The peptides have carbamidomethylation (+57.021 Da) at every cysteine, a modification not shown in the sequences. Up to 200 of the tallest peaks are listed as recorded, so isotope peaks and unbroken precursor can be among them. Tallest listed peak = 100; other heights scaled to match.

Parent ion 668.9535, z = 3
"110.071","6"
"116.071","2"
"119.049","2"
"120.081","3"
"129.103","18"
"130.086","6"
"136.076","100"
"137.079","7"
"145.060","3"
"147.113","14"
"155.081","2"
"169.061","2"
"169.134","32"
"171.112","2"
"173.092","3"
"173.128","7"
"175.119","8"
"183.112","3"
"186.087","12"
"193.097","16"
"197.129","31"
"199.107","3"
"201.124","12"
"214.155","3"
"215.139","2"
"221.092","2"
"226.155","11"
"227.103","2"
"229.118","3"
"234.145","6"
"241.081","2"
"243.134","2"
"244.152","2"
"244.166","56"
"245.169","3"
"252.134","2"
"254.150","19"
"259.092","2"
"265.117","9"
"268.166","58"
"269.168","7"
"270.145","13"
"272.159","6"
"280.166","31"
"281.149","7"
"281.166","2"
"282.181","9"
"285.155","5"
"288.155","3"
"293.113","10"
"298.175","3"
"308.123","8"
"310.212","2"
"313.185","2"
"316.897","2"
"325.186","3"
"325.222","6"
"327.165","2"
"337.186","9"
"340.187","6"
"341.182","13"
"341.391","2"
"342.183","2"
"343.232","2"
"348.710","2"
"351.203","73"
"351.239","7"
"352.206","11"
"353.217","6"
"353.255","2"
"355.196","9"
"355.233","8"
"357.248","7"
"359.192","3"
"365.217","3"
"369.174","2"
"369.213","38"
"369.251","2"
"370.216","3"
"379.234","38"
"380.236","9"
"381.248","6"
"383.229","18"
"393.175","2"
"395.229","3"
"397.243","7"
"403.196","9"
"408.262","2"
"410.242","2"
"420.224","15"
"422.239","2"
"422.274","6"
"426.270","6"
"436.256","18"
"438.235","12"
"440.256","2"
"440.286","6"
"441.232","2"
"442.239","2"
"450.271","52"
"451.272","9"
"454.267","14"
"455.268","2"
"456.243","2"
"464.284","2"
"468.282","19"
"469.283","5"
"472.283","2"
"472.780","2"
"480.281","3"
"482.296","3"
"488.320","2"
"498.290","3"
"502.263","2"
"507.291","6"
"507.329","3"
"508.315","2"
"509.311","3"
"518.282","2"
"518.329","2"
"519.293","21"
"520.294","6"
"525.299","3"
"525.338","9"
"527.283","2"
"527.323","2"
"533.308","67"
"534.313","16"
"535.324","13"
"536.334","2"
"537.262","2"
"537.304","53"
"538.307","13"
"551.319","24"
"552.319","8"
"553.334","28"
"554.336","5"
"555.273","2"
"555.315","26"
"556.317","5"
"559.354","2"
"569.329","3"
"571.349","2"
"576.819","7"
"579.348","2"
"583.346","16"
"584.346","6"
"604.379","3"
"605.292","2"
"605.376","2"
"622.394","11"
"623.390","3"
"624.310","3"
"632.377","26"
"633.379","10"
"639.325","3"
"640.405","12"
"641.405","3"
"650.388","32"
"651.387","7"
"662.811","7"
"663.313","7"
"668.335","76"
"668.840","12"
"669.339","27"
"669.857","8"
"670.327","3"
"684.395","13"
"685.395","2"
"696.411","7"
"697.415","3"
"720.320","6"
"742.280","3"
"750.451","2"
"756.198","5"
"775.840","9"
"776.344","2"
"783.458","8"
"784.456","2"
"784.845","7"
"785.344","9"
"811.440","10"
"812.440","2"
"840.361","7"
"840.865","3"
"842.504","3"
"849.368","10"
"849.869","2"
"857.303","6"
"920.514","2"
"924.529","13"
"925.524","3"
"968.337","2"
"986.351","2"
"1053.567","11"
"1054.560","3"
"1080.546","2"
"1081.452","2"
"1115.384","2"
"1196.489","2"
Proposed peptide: SGYEEDN[Deamidated]ECHVTPELPK
Confidence: 0.95
PTMs: deamidation on N7 | Formula: C84H125N21O34S | Monoisotopic mass: 2003.8419 Da | Mass error: -1.6 ppm | Bond coverage: 14 of 16 | Measured neutral mass: 2003.839 Da | Stretches of unproven order: S1-G2, P13-E14
Identified fragments: 110.071 = imm H; 129.103 = y1-H2O; 130.086 = y1-NH3; 136.076 = imm Y; 137.079 = imm Y+i; 145.060 = b2; 147.113 = y1; 226.155 = y2-H2O; 244.166 = y2; 245.169 = y2+i; 280.166 = int VTP-H2O; 298.175 = int VTP; 308.123 = b3; 340.187 = int PEL; 357.248 = y3; 383.229 = y7-H2O^2; 441.232 = int TPEL; 468.282 = y4-H2O; 469.283 = y4-H2O+i; 583.346 = y5; 584.346 = y5+i; 605.292 = y10^2; 662.811 = y11^2; 663.313 = y11^2+i; 684.395 = y6; 685.395 = y6+i; 720.320 = y12^2; 775.840 = y13-H2O^2; 776.344 = y13-H2O^2+i; 783.458 = y7; 784.456 = y7+i; 784.845 = y13^2; 785.344 = y13^2+i; 840.361 = y14-H2O^2; 840.865 = y14-H2O^2+i; 849.368 = y14^2; 849.869 = y14^2+i; 920.514 = y8; 1080.546 = y9

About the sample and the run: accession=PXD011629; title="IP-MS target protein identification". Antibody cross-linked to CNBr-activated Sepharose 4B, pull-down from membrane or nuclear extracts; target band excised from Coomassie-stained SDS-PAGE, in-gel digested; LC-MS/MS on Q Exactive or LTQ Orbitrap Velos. Conditions of this sample: material: SDS-PAGE gel band of immunoprecipitate; treatment: immunoprecipitation with monoclonal antibody; extract: antibody pull-down, in-gel digest. Protease for the digest: trypsin. Peptides were fragmented with HCD.